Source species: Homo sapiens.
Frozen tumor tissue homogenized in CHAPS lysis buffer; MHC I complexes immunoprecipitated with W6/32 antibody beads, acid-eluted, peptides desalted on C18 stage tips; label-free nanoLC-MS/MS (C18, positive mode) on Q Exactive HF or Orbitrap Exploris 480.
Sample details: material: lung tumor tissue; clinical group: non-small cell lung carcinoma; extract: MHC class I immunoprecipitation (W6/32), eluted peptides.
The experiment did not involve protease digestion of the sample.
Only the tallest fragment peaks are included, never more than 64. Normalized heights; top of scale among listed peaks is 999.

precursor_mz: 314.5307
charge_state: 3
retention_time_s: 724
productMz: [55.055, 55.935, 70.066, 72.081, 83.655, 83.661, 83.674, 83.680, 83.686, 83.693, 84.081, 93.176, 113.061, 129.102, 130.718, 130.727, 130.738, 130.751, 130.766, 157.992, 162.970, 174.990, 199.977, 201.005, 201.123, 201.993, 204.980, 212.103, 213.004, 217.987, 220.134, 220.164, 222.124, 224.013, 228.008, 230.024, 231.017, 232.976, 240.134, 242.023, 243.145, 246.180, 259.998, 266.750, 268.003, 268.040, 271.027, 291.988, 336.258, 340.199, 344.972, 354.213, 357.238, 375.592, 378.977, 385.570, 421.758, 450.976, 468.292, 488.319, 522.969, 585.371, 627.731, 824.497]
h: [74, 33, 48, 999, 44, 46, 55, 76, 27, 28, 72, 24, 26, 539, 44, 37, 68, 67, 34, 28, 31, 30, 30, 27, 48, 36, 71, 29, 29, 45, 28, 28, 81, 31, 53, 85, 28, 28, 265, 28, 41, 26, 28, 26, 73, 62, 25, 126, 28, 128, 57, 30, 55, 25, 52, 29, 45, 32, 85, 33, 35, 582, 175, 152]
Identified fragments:
246.180 → y(2) +KV
488.319 → y(5) +GGK
585.371 → y(6) +P
357.238 → y(7)++ +K
421.758 → y(8)++ +E
824.497 → b(8)
201.123 → a(2)
212.103 → internal-PGG
243.145 → internal-GGK
340.199 → internal-KPGG
468.292 → internal-PGGKK
70.066 → immonium P
72.081 → immonium V
84.081 → immonium K-NH3
Candidates:
1) VEKPGGKKV | 98%
PTMs: none
Molecular formula: C42H76N12O12
Precursor error: -0.3 ppm
Cleavages seen: 6 of 8
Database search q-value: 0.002
Protein: Atlastin-3 (ATL3, Q6DD88)
Position in protein: 128-136
Neutral mass: 940.570 Da
Residues whose order the peaks leave open: G5-K7